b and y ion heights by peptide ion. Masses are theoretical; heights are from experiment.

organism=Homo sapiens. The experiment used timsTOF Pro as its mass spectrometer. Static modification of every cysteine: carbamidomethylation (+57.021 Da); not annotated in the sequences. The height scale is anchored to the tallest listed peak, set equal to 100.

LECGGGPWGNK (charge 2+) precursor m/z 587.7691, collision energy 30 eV
(318.177 : 62) <y(3)>
(403.165 : 40) <b(3)>
(504.257 : 38) <y(4)>
(517.208 : 41) <b(5)>
(601.309 : 35) <y(5)>
(658.331 : 25) <y(6)>
(715.352 : 22) <y(7)>
(772.374 : 35) <y(8)>
(914.383 : 46) <b(9)>
(932.404 : 100) <y(9)>
(1061.447 : 21) <y(10)>

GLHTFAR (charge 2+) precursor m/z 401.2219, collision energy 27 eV
(308.172 : 29) <b(3)>
(393.224 : 57) <y(3)>
(494.272 : 100) <y(4)>
(556.288 : 31) <b(5)>
(631.331 : 28) <y(5)>

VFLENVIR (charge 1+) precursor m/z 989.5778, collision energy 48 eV
(247.144 : 50) <b(2)>
(387.271 : 95) <y(3)>
(489.271 : 49) <b(4)>
(501.314 : 100) <y(4)>
(603.314 : 38) <b(5)>
(630.357 : 40) <y(5)>
(702.382 : 90) <b(6)>
(743.441 : 64) <y(6)>
(815.466 : 63) <b(7)>
(890.509 : 23) <y(7)>

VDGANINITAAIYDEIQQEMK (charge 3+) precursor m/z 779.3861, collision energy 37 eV
(272.124 : 84) <b(3)>
(332.160 : 54) <y(5)(2+)>
(343.161 : 100) <b(4)>
(407.196 : 41) <y(3)>
(457.204 : 70) <b(5)>
(535.254 : 47) <y(4)>
(570.288 : 40) <b(6)>
(592.269 : 65) <y(9)(2+)>
(663.313 : 66) <y(5)>
(684.329 : 50) <y(11)(2+)>
(684.331 : 47) <b(7)>
(776.397 : 55) <y(6)>
(797.415 : 45) <b(8)>
(898.463 : 55) <b(9)>
(905.440 : 91) <y(7)>
(969.500 : 42) <b(10)>
(1020.467 : 89) <y(8)>
(1040.537 : 57) <b(11)>
(1183.530 : 52) <y(9)>
(1296.614 : 35) <y(10)>
(1367.651 : 42) <y(11)>

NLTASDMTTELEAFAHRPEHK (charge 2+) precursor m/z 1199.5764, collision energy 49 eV
(329.182 : 100) <b(3)>
(510.267 : 78) <y(4)>
(874.464 : 74) <y(7)>
(1092.570 : 75) <y(9)>
(1306.583 : 49) <b(12)>
(1564.787 : 34) <y(13)>

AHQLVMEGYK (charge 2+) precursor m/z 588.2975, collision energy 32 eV
(337.162 : 100) <b(3)>
(450.246 : 89) <b(4)>
(496.240 : 48) <y(4)>
(627.281 : 41) <y(5)>
(726.349 : 50) <y(6)>
(839.433 : 71) <y(7)>
(866.419 : 47) <b(8)>
(967.492 : 41) <y(8)>

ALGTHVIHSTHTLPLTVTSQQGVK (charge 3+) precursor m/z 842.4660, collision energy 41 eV
(480.257 : 47) <b(5)>
(579.325 : 55) <b(6)>
(579.330 : 44) <y(11)(2+)>
(628.331 : 100) <b(12)(2+)>
(684.873 : 55) <b(13)(2+)>
(692.409 : 35) <b(7)>
(733.399 : 40) <b(14)(2+)>
(747.400 : 52) <y(7)>
(789.941 : 54) <b(15)(2+)>
(829.468 : 48) <b(8)>
(846.468 : 36) <y(8)>
(917.495 : 22) <y(17)(2+)>
(947.516 : 39) <y(9)>
(1060.600 : 21) <y(10)>
(1142.624 : 89) <y(21)(2+)>
(1157.652 : 81) <y(11)>
(1171.135 : 35) <y(22)(2+)>
(1270.737 : 43) <y(12)>

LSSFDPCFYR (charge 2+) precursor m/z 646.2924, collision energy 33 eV
(338.182 : 64) <y(2)>
(435.224 : 37) <b(4)>
(742.334 : 100) <y(5)>
(857.361 : 51) <y(6)>
(1004.429 : 40) <y(7)>
(1091.462 : 63) <y(8)>
(1178.494 : 32) <y(9)>

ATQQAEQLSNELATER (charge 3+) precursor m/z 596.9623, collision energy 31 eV
(304.162 : 46) <y(2)>
(405.209 : 17) <y(3)>
(429.209 : 42) <b(4)>
(476.246 : 94) <y(4)>
(500.246 : 43) <b(5)>
(589.330 : 100) <y(5)>
(629.289 : 35) <b(6)>
(718.373 : 36) <y(6)>
(744.868 : 43) <y(13)(2+)>
(757.348 : 61) <b(7)>
(832.416 : 42) <y(7)>
(870.432 : 56) <b(8)>
(919.448 : 28) <y(8)>
(957.464 : 12) <b(9)>
(1032.532 : 11) <y(9)>
(1160.591 : 24) <y(10)>
(1200.549 : 16) <b(11)>

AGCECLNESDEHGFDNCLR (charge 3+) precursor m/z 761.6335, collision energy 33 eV
(418.139 : 67) <b(4)>
(509.730 : 71) <y(8)(2+)>
(578.170 : 44) <b(5)>
(739.802 : 100) <y(12)(2+)>
(796.823 : 57) <y(13)(2+)>
(824.372 : 23) <y(6)>
(853.365 : 51) <y(14)(2+)>
(881.393 : 55) <y(7)>
(933.381 : 55) <y(15)(2+)>
(1018.452 : 60) <y(8)>
(1077.917 : 59) <y(17)(2+)>

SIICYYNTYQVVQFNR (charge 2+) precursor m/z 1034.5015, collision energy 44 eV
(436.230 : 46) <y(3)>
(474.238 : 53) <b(4)>
(564.289 : 58) <y(4)>
(637.301 : 71) <b(5)>
(663.357 : 56) <y(5)>
(762.426 : 100) <y(6)>
(800.365 : 58) <b(6)>
(890.484 : 62) <y(7)>
(914.408 : 65) <b(7)>
(1015.455 : 34) <b(8)>
(1053.548 : 31) <y(8)>
(1154.595 : 18) <y(9)>
(1178.519 : 55) <b(9)>
(1268.638 : 33) <y(10)>
(1431.702 : 81) <y(11)>
(1504.714 : 33) <b(12)>